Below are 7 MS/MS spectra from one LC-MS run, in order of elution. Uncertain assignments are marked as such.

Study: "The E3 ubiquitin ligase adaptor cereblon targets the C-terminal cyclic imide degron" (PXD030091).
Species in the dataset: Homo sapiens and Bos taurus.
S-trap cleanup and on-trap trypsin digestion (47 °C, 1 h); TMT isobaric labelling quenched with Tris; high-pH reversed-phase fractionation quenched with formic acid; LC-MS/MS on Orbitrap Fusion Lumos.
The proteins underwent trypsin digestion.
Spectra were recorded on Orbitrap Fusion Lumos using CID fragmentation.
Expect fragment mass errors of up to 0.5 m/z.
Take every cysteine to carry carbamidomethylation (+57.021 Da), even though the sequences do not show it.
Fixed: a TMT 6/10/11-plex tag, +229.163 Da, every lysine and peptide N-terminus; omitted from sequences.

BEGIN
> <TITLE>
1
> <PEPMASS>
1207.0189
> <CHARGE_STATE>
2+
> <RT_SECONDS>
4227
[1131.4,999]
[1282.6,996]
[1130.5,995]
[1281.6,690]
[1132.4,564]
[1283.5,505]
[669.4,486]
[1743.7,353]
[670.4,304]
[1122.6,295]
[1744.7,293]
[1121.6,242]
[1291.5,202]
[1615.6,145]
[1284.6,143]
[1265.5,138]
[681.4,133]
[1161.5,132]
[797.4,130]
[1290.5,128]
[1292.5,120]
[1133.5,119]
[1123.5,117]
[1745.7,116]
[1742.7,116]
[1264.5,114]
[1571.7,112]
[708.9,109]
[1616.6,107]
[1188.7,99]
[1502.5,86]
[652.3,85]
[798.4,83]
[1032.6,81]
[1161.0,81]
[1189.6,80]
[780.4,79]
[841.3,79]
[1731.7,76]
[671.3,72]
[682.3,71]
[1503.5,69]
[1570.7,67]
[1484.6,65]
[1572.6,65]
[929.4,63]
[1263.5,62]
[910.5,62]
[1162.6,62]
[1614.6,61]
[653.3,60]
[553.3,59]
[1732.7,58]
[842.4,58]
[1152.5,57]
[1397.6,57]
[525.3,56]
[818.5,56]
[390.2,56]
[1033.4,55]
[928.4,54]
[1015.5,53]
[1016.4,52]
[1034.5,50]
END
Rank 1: CYQCSSDCPN(+0.98)LQPYFSR picked at isotope +1 0.90
From protein: Gamma-crystallin C (CRYGC, Q28088); Precursor neutral mass: 2412.023 Da (M+1 peak); Residues whose order the peaks leave open: P9-N10, P13-R17
Annotated peaks: {"390.2": "b_1", "525.3": "a_2", "553.3": "b_2", "652.3": "y_5-NH3", "669.4": "y_5", "681.4": "b_3", "682.3": "b_3 13C", "780.4": "y_6-NH3", "797.4": "y_6", "798.4": "y_6 13C", "841.3": "b_4", "928.4": "b_5", "1015.5": "b_6", "1122.6": "y_9", "1123.5": "y_9 13C", "1130.5": "b_7", "1264.5": "y_10-H2O", "1265.5": "y_10-NH3", "1282.6": "y_10", "1283.5": "y_10 13C", "1290.5": "b_8", "1397.6": "y_11", "1502.5": "b_10", "1503.5": "b_10 13C", "1571.7": "y_13", "1572.6": "y_13 13C", "1615.6": "b_11", "1616.6": "b_11 13C", "1731.7": "y_14", "1732.7": "y_14 13C", "1743.7": "b_12", "1744.7": "b_12 13C"}

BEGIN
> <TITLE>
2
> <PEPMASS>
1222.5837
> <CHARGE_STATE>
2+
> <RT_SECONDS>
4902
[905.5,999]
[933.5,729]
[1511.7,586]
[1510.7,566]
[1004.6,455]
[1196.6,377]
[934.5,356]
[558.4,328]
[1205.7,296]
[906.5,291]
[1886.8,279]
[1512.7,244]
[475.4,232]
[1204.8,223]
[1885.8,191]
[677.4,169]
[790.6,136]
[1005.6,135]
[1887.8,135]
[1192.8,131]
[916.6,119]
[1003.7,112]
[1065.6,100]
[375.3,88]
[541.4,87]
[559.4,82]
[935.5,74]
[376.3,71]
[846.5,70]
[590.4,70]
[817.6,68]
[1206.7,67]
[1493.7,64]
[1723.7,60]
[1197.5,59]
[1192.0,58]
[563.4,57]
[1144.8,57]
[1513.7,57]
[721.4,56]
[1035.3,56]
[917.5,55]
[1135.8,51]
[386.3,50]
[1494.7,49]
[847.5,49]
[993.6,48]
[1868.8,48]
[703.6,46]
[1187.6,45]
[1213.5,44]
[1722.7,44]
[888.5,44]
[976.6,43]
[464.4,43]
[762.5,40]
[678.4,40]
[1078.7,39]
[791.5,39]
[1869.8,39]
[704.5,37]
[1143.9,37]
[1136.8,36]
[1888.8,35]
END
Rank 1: RGDYPDYQQ(+0.98)WMGLNDSIR 0.40; alternatively RGDYPDYQQWMGLNDSIR picked at isotope +1 0.20; alternatively RGDYPDYQ(+0.98)QWMGLNDSIR 0.15; alternatively RGDYPDYQQWMGLN(+0.98)DSIR 0.10
Precursor neutral mass: 2443.153 Da
Annotated peaks (top candidate): {"375.3": "y_3", "386.3": "b_1", "541.4": "b_3-NH3", "558.4": "b_3", "559.4": "b_3 13C", "677.4": "b_9^2", "721.4": "b_4", "790.6": "a_5", "888.5": "y_8-NH3", "905.5": "y_8", "906.5": "y_8 13C", "916.6": "b_6-NH3", "917.5": "b_6-NH3 13C", "933.5": "b_6", "934.5": "b_6 13C", "1196.6": "a_8", "1493.7": "y_12-H2O", "1511.7": "y_12", "1512.7": "y_12 13C", "1723.7": "y_14", "1868.8": "y_15-H2O", "1869.8": "y_15-H2O 13C", "1886.8": "y_15", "1887.8": "y_15 13C"}

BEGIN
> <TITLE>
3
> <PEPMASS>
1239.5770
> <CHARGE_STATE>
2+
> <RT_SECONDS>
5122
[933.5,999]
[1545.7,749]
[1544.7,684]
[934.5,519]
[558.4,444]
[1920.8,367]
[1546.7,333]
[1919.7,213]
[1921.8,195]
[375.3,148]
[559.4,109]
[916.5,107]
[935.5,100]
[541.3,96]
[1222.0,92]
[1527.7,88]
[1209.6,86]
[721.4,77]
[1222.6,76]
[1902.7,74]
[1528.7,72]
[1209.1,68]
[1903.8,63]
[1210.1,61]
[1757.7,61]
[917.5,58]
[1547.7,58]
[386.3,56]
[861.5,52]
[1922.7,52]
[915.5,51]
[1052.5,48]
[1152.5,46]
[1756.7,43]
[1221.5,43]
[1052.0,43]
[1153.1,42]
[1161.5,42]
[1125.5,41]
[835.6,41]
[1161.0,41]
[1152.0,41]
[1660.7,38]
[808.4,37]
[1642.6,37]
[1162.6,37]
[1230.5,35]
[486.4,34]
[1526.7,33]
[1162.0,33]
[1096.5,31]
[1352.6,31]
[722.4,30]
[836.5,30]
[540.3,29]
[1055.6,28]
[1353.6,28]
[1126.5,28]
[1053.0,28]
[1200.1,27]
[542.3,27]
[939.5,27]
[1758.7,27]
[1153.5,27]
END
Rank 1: RGDYPDYQQWMGFNDSIR picked at isotope +1 0.95
Precursor neutral mass: 2477.139 Da (M+1 peak); Residues whose order the peaks leave open: G2-D3, P5-D6, G12-D15, S16-I17
Annotated peaks: {"375.3": "y_3", "386.3": "b_1", "540.3": "b_3-H2O", "541.3": "b_3-NH3", "542.3": "b_3-NH3 13C", "558.4": "b_3", "559.4": "b_3 13C", "721.4": "b_4", "722.4": "b_4 13C", "808.4": "y_7", "915.5": "b_6-H2O", "916.5": "b_6-NH3", "917.5": "b_6-NH3 13C", "933.5": "b_6", "934.5": "b_6 13C", "939.5": "y_8", "1052.0": "b_15^2", "1096.5": "b_7", "1125.5": "y_9", "1126.5": "y_9 13C", "1152.0": "b_17^2", "1352.6": "b_9", "1353.6": "b_9 13C", "1526.7": "y_12-H2O", "1527.7": "y_12-NH3", "1528.7": "y_12-NH3 13C", "1544.7": "y_12", "1545.7": "y_12 13C", "1642.6": "y_13-NH3", "1756.7": "y_14", "1919.7": "y_15"}

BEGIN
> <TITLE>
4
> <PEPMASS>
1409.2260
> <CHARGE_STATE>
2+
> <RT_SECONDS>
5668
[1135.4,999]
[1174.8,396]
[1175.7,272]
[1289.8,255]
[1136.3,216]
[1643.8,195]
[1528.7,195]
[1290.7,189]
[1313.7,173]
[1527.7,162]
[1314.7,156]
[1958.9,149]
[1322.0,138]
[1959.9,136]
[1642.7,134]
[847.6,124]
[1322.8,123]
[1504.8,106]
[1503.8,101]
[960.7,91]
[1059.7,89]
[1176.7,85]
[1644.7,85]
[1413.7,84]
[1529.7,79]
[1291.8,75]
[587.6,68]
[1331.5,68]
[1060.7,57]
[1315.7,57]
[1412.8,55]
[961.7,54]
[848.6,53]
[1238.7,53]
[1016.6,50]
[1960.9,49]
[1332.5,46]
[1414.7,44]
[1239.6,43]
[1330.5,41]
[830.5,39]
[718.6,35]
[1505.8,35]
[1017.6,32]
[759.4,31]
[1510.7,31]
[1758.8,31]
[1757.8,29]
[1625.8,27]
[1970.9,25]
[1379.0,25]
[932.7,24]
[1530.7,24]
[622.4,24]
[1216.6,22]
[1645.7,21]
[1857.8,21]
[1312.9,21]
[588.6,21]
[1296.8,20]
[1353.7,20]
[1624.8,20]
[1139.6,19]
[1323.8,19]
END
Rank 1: KMEIVDDDVPSLWAHGFQDR picked at isotope +1 0.99
Precursor neutral mass: 2816.437 Da (M+1 peak); Residues whose order the peaks leave open: S11-L12, W13-A14, G16-D19
Annotated peaks: {"587.6": "b_1", "588.6": "b_1 13C", "622.4": "y_5", "718.6": "b_2", "759.4": "y_6", "847.6": "b_3", "848.6": "b_3 13C", "932.7": "a_4", "960.7": "b_4", "961.7": "b_4 13C", "1016.6": "y_8", "1017.6": "y_8 13C", "1059.7": "b_5", "1060.7": "b_5 13C", "1174.8": "b_6", "1175.7": "b_6 13C", "1216.6": "y_10", "1289.8": "b_7", "1290.7": "b_7 13C", "1296.8": "y_11-NH3", "1313.7": "y_11", "1314.7": "y_11 13C", "1322.0": "b_19^2", "1412.8": "y_12", "1503.8": "b_9", "1504.8": "b_9 13C", "1510.7": "y_13-NH3", "1527.7": "y_13", "1624.8": "y_14-H2O", "1625.8": "y_14-NH3", "1642.7": "y_14", "1757.8": "y_15", "1758.8": "y_15 13C"}

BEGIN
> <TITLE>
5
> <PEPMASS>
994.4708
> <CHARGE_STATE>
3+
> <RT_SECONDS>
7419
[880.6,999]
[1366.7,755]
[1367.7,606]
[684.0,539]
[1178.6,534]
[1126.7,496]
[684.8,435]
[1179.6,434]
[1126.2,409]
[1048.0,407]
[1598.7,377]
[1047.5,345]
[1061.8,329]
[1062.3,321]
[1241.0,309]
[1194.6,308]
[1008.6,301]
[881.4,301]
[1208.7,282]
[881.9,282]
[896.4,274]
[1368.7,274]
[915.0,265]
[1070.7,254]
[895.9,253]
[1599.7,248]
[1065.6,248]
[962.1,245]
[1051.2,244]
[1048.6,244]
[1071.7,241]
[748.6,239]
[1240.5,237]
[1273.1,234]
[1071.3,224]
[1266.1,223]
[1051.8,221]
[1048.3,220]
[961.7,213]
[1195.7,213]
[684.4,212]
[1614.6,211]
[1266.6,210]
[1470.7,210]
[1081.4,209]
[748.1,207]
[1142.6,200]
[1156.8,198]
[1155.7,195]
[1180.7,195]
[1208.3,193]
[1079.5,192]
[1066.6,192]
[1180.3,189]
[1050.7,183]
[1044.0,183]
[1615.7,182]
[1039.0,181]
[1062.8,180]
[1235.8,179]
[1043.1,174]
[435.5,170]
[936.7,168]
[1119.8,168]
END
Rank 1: VDSGCWM(+15.99)IYEQPNFQGPQYFLR picked at isotope +1 0.70; alternatively VDSGCWM(+15.99)IYEQPNYLGPQYFLR 0.10; alternatively VDSGCWM(+15.99)LYEQPNFQGPQYFLR picked at isotope +1 0.05
Precursor neutral mass: 2980.391 Da (M+1 peak)
Annotated peaks (top candidate): {"435.5": "y_3", "684.0": "y_11^2", "748.1": "y_12^2", "880.6": "y_7", "881.4": "y_7 13C", "1008.6": "y_8", "1051.2": "b_15^2", "1070.7": "b_16-H2O^2", "1079.5": "b_16^2", "1081.4": "b_7", "1155.7": "y_9", "1194.6": "b_8", "1195.7": "b_8 13C", "1366.7": "y_11", "1367.7": "y_11 13C", "1614.6": "b_11", "1615.7": "b_11 13C"}

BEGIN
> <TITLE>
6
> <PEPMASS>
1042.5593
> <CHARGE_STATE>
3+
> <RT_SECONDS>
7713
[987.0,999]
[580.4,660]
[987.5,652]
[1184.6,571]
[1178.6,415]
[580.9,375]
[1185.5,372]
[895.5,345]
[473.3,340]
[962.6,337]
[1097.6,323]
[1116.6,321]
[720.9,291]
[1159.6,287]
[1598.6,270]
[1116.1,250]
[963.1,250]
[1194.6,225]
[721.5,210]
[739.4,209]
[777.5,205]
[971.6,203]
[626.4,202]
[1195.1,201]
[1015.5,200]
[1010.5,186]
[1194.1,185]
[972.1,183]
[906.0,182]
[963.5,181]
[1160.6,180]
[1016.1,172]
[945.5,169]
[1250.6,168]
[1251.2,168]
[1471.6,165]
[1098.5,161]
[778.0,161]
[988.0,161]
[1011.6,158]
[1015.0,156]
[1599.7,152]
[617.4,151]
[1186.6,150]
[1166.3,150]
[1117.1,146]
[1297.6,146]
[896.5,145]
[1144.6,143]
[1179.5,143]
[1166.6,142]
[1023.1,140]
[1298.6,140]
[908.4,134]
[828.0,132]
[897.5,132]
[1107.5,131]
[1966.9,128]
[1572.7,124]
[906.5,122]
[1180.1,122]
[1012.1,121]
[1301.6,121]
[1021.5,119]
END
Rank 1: YRIPADVDPLAITSSLSSDGVLTVN(-17.03)GPR 0.70
Precursor neutral mass: 3124.656 Da
Annotated peaks: {"473.3": "b_6^2", "580.4": "b_8^2", "626.4": "y_6", "720.9": "b_11^2", "739.4": "y_7", "777.5": "b_12^2", "828.0": "b_13^2", "895.5": "y_9", "896.5": "y_9 13C", "906.0": "b_15-H2O^2 or y_27-H2O^3", "945.5": "b_6", "962.6": "b_16-H2O^2", "971.6": "b_16^2", "1010.5": "y_10", "1015.5": "b_17^2", "1097.6": "y_11", "1098.5": "y_11 13C", "1116.1": "b_19^2", "1144.6": "b_20^2", "1159.6": "b_8", "1160.6": "b_8 13C", "1166.6": "y_12-H2O", "1184.6": "y_12", "1185.5": "y_12 13C", "1194.6": "b_21^2", "1250.6": "b_22^2", "1297.6": "y_13", "1298.6": "y_13 13C", "1301.6": "b_23^2", "1471.6": "y_15", "1572.7": "y_16"}

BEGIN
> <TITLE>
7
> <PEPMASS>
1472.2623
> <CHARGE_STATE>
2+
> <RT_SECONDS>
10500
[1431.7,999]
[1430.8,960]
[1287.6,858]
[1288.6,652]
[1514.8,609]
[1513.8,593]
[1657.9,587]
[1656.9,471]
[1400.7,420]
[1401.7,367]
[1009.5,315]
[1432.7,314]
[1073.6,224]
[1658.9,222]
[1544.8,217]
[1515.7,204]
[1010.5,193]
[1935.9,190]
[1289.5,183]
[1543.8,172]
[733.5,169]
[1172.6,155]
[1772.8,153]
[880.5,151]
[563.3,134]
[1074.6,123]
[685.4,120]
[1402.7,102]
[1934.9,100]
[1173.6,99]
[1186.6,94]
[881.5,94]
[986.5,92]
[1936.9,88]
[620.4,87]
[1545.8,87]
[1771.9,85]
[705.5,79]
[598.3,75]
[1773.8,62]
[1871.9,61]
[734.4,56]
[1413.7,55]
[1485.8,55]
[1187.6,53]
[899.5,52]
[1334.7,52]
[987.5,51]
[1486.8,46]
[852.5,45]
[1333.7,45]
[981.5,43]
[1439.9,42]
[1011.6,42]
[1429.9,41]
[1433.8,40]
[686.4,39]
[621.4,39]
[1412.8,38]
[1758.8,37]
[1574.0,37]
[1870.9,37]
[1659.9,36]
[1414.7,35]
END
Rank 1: FGEGLFEYDLLPFLSSTISPYYR 0.90
Precursor neutral mass: 2942.510 Da; Residues whose order the peaks leave open: F1-E3, T17-I18, P20-R23
Annotated peaks: {"563.3": "b_3", "598.3": "y_4", "620.4": "b_4", "621.4": "b_4 13C", "685.4": "y_5", "686.4": "y_5 13C", "705.5": "a_5", "733.5": "b_5", "734.4": "b_5 13C", "852.5": "a_6", "880.5": "b_6", "881.5": "b_6 13C", "899.5": "y_7", "981.5": "a_7", "986.5": "y_8", "987.5": "y_8 13C", "1009.5": "b_7", "1010.5": "b_7 13C", "1073.6": "y_9", "1074.6": "y_9 13C", "1172.6": "b_8", "1173.6": "b_8 13C", "1186.6": "y_10", "1187.6": "y_10 13C", "1287.6": "b_9", "1288.6": "b_9 13C", "1333.7": "y_11", "1400.7": "b_10", "1401.7": "b_10 13C", "1412.8": "y_12-H2O", "1413.7": "y_12-NH3", "1414.7": "y_12-NH3 13C", "1430.8": "y_12", "1431.7": "y_12 13C", "1485.8": "a_11", "1513.8": "b_11", "1514.8": "b_11 13C", "1543.8": "y_13", "1656.9": "y_14", "1657.9": "y_14 13C", "1771.9": "y_15", "1870.9": "b_14", "1934.9": "y_16"}